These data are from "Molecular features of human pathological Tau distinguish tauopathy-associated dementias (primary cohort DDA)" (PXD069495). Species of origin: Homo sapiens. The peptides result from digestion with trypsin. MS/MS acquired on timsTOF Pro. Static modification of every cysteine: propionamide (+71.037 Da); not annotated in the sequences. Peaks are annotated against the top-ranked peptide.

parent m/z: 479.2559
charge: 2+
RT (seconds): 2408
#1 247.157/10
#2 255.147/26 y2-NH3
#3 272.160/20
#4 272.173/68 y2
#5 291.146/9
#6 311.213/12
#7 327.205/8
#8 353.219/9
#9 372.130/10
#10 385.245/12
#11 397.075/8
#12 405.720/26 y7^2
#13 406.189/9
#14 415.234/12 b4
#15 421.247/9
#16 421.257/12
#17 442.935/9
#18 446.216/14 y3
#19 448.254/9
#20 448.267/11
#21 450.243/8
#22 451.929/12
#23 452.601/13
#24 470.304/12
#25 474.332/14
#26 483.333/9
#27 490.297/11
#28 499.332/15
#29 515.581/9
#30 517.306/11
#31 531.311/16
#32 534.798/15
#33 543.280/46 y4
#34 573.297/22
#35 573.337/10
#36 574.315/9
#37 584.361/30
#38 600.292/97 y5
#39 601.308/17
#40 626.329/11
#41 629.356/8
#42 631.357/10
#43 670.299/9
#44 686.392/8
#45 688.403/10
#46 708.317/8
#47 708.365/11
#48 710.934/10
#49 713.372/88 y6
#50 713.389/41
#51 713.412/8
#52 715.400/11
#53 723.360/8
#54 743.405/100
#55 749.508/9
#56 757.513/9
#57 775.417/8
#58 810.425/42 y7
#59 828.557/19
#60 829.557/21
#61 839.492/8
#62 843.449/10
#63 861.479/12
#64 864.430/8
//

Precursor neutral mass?
From (m/z − 1.00728) × 2 we get 956.497 Da.

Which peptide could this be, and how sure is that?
{"FPLGPCPR": "very high, 99%"}
Likely interfering peptide: TIGISVDPR (2+), giving 272.160: b3 | 385.245: b4 | 573.297: y5 | 743.405: y7